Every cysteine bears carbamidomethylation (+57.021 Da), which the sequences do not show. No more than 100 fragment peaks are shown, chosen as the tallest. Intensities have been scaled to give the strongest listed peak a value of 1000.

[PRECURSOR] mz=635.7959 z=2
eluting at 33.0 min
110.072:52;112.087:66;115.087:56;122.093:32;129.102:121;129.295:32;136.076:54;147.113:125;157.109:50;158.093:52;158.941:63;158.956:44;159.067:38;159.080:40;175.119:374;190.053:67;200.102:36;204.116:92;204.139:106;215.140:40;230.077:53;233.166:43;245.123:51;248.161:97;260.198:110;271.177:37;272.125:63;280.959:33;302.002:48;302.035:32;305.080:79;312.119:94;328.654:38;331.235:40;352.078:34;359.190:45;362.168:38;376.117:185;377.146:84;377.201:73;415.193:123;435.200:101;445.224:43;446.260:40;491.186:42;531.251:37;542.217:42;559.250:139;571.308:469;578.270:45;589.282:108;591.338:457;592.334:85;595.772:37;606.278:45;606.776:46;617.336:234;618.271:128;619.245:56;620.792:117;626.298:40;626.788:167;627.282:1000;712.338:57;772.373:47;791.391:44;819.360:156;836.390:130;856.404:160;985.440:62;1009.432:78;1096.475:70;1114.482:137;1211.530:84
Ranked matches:
1. REEGSPYW[+3.9949]SR (90%)
Modifications: oxidation to kynurenine on W8; Calculated mass: 1269.5738 Da; Precursor error: +2.7 ppm; Share of listed intensity explained: 41%; Backbone bonds with an ion: 8 of 9; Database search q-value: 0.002; Observed mass: 1269.577 Da; Order taken from the database: G4-S5
Assignments: 112.087 (Imm-R-NH3); 136.076 (Imm-Y); 157.109 (y(1)-H2O+); 158.093 (y(1)-NH3+); 175.119 (y(1)+); 245.123 (y(2)-NH3+); 328.654 (b(6)++); 415.193 (b(3)+); 435.200 (y(3)-NH3+); 531.251 (a(5)+); 542.217 (b(5)-NH3+); 559.250 (b(5)+); 626.788 (prec-H2O++); 627.282 (prec-NH3++); 712.338 (y(5)+); 819.360 (b(7)+); 856.404 (y(7)+); 985.440 (y(8)+); 1009.432 (b(8)+); 1096.475 (b(9)+); 1114.482 (y(9)+)

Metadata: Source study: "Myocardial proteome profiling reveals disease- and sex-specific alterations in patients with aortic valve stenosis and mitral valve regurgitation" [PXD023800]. Source organism: Homo sapiens. Conditions of this sample: run type: pooled QC; method: Q Exactive HF-X, label-free data-dependent acquisition, unfractionated. Proteins were digested with trypsin. The fragmentation method was HCD.